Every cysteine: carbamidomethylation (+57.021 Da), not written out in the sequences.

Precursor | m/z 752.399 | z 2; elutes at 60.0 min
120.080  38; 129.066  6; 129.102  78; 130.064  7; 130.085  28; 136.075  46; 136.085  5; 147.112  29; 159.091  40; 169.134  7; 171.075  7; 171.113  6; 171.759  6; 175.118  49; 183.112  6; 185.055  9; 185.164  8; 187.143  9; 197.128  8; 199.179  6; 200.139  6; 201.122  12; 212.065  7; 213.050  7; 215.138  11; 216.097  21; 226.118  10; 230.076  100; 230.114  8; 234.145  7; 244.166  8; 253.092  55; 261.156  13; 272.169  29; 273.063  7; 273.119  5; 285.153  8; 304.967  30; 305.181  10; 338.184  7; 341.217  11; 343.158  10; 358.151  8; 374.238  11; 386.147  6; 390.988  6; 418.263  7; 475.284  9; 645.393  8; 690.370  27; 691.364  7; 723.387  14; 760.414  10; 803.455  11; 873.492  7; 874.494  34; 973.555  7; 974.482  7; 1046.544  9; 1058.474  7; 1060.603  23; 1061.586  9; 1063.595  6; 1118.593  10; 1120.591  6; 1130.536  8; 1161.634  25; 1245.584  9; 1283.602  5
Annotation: 129.10 is y1-H2O | 130.09 is y1-NH3 | 147.11 is y1 | 212.07 is b2-H2O | 213.05 is b2-NH3 | 230.08 is b2 | 261.16 is y2 | 343.16 is b3 | 374.24 is y3 | 475.28 is y4 | 690.37 is y6 | 803.46 is y7 | 874.49 is y8 | 973.56 is y9 | 1060.60 is y10 | 1161.63 is y11
Top hit: DNLTSVALSQTLNK (0.99)
Elemental formula: C63H110N18O24; Explained intensity: 39%; Bonds covered: 11 of 13; Organism: Mus musculus; Measured neutral mass: 1502.783 Da

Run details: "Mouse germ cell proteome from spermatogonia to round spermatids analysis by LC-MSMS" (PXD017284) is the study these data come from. Source species: Mus musculus. The sample: material: male germ cells; fraction: fraction 3. Digestion of the proteins employed trypsin. Which instrument and fragmentation? Q Exactive HF and HCD.